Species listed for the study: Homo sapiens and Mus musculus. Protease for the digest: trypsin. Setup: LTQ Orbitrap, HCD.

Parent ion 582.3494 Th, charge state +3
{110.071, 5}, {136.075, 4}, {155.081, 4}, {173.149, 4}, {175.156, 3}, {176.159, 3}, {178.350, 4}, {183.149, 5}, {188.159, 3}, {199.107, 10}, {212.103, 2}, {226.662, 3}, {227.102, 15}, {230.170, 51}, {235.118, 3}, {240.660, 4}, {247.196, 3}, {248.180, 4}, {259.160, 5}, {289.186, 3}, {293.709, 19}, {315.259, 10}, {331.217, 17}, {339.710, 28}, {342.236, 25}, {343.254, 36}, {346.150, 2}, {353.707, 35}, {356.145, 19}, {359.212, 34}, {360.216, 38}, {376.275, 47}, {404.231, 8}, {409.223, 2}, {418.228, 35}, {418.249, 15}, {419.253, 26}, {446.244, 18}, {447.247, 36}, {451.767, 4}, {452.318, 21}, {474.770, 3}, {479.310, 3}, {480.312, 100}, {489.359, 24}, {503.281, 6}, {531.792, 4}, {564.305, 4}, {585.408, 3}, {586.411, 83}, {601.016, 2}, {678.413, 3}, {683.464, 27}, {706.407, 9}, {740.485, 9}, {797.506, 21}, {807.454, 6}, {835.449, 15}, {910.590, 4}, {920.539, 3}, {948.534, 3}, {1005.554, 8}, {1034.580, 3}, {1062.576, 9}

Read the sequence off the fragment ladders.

The precursor ion (m/z 582.3494, charge 3+) has a neutral mass of 1744.026 Da.

From the C-terminus, the y series, with water plus one proton (19.018) as its origin:
y1 376.275: +357.257 = K(+229.16)
y2 489.359: +113.084 = L/I
y3 586.411: +97.052 = P
y4 683.464: +97.053 = P
y5 740.485: +57.021 = G
y6 797.506: +57.021 = G
y7 910.590: +113.084 = L/I
Subtracting the last y ion from MH+: 834.44 = a stretch that the mass alone does not identify

Stepping through the b ions from the N-terminus, beginning from a proton (1.007):
b1 343.254: +342.247 = L/I with the terminal +229.16
b2 480.312: +137.058 = H
b4 706.407: +226.095 = a gap that may be E + P (this step gives no order)
b5 835.449: +129.042 = E
b6 948.534: +113.085 = L/I
b7 1005.554: +57.020 = G
b8 1062.576: +57.022 = G

That gives (+229.16)-LH{226.095}ELGGPPLK(+229.16); these steps do not settle the rest. I and L are not distinguished.

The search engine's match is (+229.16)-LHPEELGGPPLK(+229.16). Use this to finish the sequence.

226.095 Da is PE, whose residues add up to 226.095.
Its calculated mass is 1744.029 Da, and the precursor gives 1744.026.

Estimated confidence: 99%
Fragment annotation: 480.312 -> b2; 586.411 -> y3; 230.170 -> intact tag; 376.275 -> y1; 343.254 -> b1; 353.707 -> b4(2+); 418.228 -> b5(2+); 683.464 -> y4; 342.236 -> y4(2+); 489.359 -> y2; 797.506 -> y6; 452.318 -> a2; 293.709 -> y3(2+); 356.145 -> internal PEE; 227.102 -> internal PE; 835.449 -> b5; 315.259 -> a1; 199.107 -> internal PE-28; 740.485 -> y5; 1062.576 -> b8; 706.407 -> b4; 1005.554 -> b7; 807.454 -> a5; 503.281 -> b7(2+); 110.071 -> immonium H; 155.081 -> internal GP; 240.660 -> b2(2+); 910.590 -> y7; 531.792 -> b8(2+); 235.118 -> internal HP; 678.413 -> a4; 920.539 -> a6; 474.770 -> b6(2+); 289.186 -> b3(2+); 948.534 -> b6; 1034.580 -> a8; 409.223 -> b5-18(2+); 212.103 -> internal GGP